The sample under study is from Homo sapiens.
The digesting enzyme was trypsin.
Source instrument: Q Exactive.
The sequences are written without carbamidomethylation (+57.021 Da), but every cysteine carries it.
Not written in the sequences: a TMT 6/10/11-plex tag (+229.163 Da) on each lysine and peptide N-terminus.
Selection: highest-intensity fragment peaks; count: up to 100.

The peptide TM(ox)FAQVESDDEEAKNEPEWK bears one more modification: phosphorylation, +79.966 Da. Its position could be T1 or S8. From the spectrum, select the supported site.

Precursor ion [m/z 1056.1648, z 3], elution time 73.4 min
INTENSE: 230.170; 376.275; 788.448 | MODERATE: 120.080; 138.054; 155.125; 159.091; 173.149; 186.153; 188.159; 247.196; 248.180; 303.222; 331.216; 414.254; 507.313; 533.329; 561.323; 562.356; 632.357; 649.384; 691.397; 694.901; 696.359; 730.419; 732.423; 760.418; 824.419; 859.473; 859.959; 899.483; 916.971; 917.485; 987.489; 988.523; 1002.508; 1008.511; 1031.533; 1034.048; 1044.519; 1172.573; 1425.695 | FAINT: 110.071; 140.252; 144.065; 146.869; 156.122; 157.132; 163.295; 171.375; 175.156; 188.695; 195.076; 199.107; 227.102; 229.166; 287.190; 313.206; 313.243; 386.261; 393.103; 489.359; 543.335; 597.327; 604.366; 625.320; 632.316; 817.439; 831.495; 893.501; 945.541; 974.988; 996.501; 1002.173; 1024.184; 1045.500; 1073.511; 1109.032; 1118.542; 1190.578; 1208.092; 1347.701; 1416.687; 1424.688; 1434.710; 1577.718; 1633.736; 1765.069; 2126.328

With the modification on S8 there is a fit to b1 at 331.216, b4 at 696.359 and b5 at 824.419; with it on T1 there is not. Assigned site S8: TM(ox)FAQVES(ph)DDEEAKNEPEWK.

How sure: very strong
Explained peaks: whole tag (230.170), y4 (788.448), y1 (376.275), b5-CH4SO (760.418), b1 (331.216), y2 (562.356), b4-CH4SO (632.357), b2-CH4SO (414.254), a1 (303.222), b3-CH4SO (561.323), y6 (1031.533), y5 (917.485), y8++ (730.419), b5 (824.419), y7++ (694.901), F immonium (120.080), b7-CH4SO (988.523), y3 (691.397), b4 (696.359), y11++ (916.971), y5-H2O (899.483), W immonium (159.091), b3 (625.320), y14-H3PO4++ (1073.511), a3 (597.327)